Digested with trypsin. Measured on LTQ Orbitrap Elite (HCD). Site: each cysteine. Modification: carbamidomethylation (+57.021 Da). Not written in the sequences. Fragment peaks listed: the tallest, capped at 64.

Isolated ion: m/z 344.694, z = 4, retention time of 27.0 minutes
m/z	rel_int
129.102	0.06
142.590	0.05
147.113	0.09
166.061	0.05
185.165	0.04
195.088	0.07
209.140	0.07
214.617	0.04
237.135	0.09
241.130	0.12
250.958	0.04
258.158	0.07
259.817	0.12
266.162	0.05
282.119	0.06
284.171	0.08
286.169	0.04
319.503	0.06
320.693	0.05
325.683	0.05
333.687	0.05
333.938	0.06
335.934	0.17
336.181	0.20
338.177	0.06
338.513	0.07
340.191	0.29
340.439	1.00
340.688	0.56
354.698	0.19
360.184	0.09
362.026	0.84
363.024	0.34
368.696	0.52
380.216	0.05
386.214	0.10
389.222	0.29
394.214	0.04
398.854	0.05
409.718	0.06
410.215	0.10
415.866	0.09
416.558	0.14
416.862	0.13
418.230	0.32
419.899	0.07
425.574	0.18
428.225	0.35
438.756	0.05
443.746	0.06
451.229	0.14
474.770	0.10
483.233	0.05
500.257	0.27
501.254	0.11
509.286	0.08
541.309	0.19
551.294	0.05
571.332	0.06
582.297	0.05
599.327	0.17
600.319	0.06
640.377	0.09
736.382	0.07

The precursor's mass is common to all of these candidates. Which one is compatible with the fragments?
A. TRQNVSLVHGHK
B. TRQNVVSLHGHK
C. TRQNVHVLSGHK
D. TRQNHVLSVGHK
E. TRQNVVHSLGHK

TRQNVHVLSGHK (C). Ion matches (b and y): 11 for A, 11 for B, 20 for C, 12 for D and 13 for E.

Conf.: 0.99
Identified fragments:
* 129.102 = y1-H2O
* 142.590 = y2++
* 147.113 = y1
* 195.088 = int(GH)
* 209.140 = int(VH-CO)
* 214.617 = y4++
* 237.135 = int(VH)
* 241.130 = b2-NH3
* 258.158 = b2
* 259.817 = y7+++
* 266.162 = y2-H2O
* 282.119 = int(SGH)
* 284.171 = y2
* 320.693 = y6++
* 340.191 = prec-H2O++++
* 340.439 = prec-NH3++++
* 340.688 = prec-NH3++++ isotope
* 360.184 = b6-NH3++
* 368.696 = b6++
* 380.216 = y7-H2O++
* 386.214 = b3
* 389.222 = y7++
* 409.718 = b7-NH3++
* 410.215 = y4-H2O
* 418.230 = b7++
* 425.574 = y11+++
* 428.225 = y4
* 438.756 = y8++
* 474.770 = b8++
* 483.233 = b4-NH3
* 500.257 = b4
* 509.286 = b9-H2O++
* 541.309 = y5
* 551.294 = y10-NH3++
* 571.332 = a5
* 582.297 = b5-NH3
* 599.327 = b5
* 640.377 = y6
* 736.382 = b6